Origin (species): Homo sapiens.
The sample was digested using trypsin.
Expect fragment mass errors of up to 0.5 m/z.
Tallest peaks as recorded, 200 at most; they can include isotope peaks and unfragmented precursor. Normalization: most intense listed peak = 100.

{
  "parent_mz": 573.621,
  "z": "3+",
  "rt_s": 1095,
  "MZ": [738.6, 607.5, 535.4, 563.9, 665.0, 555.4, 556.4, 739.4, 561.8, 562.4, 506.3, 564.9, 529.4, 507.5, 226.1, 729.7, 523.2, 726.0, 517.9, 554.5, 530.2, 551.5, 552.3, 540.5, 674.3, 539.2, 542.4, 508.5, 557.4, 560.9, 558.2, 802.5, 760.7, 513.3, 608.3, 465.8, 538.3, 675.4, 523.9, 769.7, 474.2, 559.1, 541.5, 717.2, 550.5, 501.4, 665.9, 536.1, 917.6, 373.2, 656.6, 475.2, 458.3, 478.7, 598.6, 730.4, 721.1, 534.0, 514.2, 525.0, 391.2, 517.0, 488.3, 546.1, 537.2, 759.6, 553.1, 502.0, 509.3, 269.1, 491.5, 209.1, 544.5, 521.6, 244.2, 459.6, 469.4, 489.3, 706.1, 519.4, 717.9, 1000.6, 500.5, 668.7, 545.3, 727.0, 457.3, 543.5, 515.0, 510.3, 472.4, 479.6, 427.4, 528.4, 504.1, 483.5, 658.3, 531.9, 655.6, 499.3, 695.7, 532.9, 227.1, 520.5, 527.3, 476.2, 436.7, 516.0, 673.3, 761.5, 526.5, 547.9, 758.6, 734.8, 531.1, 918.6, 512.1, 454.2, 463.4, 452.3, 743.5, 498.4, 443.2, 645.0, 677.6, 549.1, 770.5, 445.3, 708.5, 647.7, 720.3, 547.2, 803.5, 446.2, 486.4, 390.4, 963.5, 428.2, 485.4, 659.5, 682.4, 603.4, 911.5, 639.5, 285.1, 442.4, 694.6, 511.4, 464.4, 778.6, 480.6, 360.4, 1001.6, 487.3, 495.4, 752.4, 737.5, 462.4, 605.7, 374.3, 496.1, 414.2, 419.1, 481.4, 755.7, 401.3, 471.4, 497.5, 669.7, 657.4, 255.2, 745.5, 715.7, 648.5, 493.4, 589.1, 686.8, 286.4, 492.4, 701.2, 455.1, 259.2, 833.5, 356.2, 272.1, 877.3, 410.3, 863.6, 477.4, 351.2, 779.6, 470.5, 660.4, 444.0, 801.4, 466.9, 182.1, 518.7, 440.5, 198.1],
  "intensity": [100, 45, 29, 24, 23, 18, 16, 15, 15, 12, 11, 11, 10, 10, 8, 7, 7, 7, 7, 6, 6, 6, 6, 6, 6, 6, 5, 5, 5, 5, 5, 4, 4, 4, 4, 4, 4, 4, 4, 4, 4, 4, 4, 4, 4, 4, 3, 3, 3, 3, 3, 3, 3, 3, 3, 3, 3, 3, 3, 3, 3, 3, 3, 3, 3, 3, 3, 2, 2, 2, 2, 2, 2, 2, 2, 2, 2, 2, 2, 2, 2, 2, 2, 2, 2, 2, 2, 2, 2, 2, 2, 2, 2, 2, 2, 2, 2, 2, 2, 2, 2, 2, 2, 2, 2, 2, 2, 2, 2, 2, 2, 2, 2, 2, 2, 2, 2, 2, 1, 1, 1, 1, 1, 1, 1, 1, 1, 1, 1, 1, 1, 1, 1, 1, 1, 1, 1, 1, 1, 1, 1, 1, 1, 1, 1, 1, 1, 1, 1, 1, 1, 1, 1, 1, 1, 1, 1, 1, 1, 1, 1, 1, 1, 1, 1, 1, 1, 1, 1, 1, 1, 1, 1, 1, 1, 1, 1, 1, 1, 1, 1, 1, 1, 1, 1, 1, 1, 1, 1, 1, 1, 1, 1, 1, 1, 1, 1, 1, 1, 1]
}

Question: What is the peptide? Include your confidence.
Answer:
  DKFDGRPTKPPPNSY - very high, 99%

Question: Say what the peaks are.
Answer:
* 738.6 = y13^2+
* 607.5 = y11^2+
* 535.4 = y14^3+
* 665.0 = y12^2+
* 506.3 = b4
* 529.4 = y14-H2O^3+
* 674.3 = y6
* 917.6 = b8
* 391.2 = b3
* 269.1 = y2
* 244.2 = b2
* 1000.6 = y9
* 918.6 = b8 isotope
* 1001.6 = y9 isotope

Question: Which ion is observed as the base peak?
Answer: What appears at m/z 738.6 is y13^2+, namely the last 13 residues (FDGRPTKPPPNSY), charge 2+.